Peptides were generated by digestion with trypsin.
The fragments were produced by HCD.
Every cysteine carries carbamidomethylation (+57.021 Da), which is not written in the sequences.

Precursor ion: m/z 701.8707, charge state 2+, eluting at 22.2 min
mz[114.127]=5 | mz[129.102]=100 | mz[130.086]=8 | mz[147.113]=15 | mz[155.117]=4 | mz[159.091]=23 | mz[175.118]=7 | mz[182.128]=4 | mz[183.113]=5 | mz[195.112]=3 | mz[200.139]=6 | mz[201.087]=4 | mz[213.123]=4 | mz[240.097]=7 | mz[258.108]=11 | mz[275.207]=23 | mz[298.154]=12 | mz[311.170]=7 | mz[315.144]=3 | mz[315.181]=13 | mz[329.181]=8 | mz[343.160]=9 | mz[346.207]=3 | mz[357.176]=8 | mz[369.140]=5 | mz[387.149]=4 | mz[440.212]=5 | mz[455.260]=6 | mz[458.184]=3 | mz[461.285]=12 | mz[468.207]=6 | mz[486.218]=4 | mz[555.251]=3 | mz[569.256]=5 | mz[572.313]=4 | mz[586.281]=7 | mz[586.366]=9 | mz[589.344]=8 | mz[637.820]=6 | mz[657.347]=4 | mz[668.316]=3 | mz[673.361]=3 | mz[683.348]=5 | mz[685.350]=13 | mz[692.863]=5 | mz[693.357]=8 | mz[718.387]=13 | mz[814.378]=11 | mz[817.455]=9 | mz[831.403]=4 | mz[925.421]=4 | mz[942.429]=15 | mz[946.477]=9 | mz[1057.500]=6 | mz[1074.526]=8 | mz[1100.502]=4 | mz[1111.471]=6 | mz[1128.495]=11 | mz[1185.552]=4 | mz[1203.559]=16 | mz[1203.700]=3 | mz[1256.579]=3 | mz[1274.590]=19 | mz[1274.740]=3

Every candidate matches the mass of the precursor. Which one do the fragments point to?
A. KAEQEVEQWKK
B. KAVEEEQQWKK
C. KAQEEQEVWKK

A fits best.

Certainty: 0.99
Peak assignments: 129.102 is y1-H2O | 130.086 is y1-NH3 | 147.113 is y1 | 159.091 is imm(W) | 182.128 is b2-H2O | 183.113 is b2-NH3 | 200.139 is b2 | 275.207 is y2 | 311.170 is b3-H2O | 329.181 is b3 | 357.176 is int(QEV) | 369.140 is int(EQE-H2O) | 387.149 is int(EQE) | 440.212 is b4-NH3 | 458.184 is int(AEQE) | 461.285 is y3 | 486.218 is int(EQEV) | 569.256 is b5-NH3 | 572.313 is y4-NH3 | 586.281 is b5 | 589.344 is y4 | 637.820 is y10++ | 685.350 is b6 | 692.863 is parent-H2O++ | 693.357 is parent-NH3++ | 718.387 is y5 | 817.455 is y6 | 925.421 is b8-NH3